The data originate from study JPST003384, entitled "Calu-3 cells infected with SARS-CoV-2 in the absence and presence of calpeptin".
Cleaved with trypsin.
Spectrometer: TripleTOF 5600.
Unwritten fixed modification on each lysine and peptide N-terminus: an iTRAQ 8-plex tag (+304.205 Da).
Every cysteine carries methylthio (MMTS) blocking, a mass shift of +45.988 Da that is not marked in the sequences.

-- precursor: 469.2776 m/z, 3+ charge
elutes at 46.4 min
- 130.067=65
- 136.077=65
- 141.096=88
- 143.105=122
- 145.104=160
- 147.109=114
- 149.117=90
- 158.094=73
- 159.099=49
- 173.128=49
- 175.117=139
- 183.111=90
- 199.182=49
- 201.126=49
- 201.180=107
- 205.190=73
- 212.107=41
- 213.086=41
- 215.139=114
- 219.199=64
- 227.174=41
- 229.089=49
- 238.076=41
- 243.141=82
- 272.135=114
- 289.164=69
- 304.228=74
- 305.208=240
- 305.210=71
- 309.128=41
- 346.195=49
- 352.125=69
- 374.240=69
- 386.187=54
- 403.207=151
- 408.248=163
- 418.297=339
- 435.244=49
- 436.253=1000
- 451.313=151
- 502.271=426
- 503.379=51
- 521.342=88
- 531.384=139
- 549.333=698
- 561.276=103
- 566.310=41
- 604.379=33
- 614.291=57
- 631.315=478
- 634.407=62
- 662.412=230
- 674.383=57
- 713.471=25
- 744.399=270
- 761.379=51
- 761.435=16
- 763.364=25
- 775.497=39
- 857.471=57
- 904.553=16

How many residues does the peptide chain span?
9 residues.

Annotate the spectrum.
175.117 y1 +R | 289.164 y2 +N | 403.207 y3 +N | 502.271 y4 +V | 631.315 y5 +E | 744.399 y6 +L | 857.471 y7 +L | 436.253 b1 +M | 549.333 b2 +I | 662.412 b3 +L | 775.497 b4 +L | 904.553 b5 +E | 158.094 y1-NH3 | 272.135 y2-NH3 | 614.291 y5-NH3 | 521.342 a2 | 227.174 internal-IL | 305.210 tag ion

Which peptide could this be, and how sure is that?
MILLEVNNR
Estimated confidence: 99%
Not ruled out: none

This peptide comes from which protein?
Actin-related protein 2/3 complex subunit 2 (ARPC2, O15144), residues 1 to 9.

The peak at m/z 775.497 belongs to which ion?
What appears at m/z 775.497 is b4, namely the first 4 residues (MILL), charge 1+.

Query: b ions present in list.
b1, b2, b3, b4 and b5.